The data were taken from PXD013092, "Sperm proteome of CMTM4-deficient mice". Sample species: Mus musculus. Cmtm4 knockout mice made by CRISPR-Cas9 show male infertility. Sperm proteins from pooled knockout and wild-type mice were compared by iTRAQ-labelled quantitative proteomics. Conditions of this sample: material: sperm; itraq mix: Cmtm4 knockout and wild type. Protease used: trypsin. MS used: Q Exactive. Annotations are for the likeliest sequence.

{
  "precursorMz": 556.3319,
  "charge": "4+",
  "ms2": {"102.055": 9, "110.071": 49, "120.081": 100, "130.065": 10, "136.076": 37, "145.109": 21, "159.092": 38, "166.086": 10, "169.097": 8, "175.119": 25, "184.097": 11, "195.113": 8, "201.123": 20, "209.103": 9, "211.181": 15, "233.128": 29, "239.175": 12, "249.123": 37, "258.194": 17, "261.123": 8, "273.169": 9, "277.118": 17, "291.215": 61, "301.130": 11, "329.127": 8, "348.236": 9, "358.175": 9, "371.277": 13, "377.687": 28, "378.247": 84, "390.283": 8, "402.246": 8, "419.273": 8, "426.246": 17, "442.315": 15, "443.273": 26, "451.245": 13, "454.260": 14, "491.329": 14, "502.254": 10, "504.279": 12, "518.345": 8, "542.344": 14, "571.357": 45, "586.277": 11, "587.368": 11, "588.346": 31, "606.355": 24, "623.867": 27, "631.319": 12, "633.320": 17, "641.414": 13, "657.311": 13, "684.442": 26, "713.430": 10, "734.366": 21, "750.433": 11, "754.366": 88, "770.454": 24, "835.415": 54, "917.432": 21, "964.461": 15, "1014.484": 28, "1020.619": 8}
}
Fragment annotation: 291.215 y_1 +K[iTRAQ4plex]; 378.247 y_2 +S; 491.329 y_3 +L; 606.355 y_4 +D; 258.194 b_1 +[iTRAQ4plex]-L; 371.277 b_2 +L; 442.315 b_3 +A; 571.357 b_4 +E; 684.442 b_5 +L; 588.346 b_10++; 623.867 b_11++ +A; 1020.619 b_9-H2O; 750.433 b_14-H2O++; 102.055 imm. E; 110.071 imm. H; 145.109 intact tag
Peptide: [iTRAQ4plex]-LLAELPASVHALTGVDLSK[iTRAQ4plex]
ID confidence: high
Competing matches: n/a
Modified residues: an iTRAQ 4-plex tag on the N-terminus and an iTRAQ 4-plex tag on K19; Theoretical neutral mass: 2221.2926 Da; Error: +2.7 ppm; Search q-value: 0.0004; Organism: Mus musculus; Stretches of unproven order: P6-H10, L12-V15